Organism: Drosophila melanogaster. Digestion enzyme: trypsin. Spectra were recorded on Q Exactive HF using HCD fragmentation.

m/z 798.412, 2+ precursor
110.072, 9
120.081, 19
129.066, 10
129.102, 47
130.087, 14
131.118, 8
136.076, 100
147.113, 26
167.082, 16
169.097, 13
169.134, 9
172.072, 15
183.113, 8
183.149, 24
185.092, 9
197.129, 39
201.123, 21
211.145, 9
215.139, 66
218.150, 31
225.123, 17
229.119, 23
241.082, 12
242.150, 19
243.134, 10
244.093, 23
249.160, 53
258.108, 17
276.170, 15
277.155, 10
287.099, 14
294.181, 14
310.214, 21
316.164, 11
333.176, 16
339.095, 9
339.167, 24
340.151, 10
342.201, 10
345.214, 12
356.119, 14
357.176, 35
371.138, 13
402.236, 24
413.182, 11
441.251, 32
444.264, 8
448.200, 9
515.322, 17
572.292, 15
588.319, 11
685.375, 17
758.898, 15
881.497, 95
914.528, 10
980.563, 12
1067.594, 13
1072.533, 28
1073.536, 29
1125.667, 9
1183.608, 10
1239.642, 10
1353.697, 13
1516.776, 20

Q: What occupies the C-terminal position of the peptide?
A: K = lysine.

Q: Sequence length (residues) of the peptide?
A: 14 residues.

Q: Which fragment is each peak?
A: y1 = 147.113, y2 = 294.181, y3 = 441.251, y4 = 572.292, y5 = 685.375, y7 = 881.497, y8 = 980.563, y9 = 1067.594, y11 = 1239.642, y12 = 1353.697, b2 = 243.134, b3 = 357.176, y1-18 = 129.102, y1-17 = 130.087, y2-18 = 276.170, y2-17 = 277.155, b2-18 = 225.123, b3-18 = 339.167, b3-17 = 340.151, a2 = 215.139, internal NGD = 287.099, internal PVL = 310.214, internal PVLMF = 588.319, immonium F = 120.081

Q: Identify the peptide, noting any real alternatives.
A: EINGDSVPVLMFFK
Est. probability: 99%

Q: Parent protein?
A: Translationally-controlled tumor protein homolog (Tctp, Q9VGS2), residues 151 to 164; it is shared, with other genes numbering 1.

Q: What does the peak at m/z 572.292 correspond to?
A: The ion y4 accounts for m/z 572.292: the last 4 residues (MFFK), charge 1+.

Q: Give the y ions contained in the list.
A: y1, y2, y3, y4, y5, y7, y8, y9, y11 and y12.

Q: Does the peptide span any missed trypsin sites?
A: None were missed.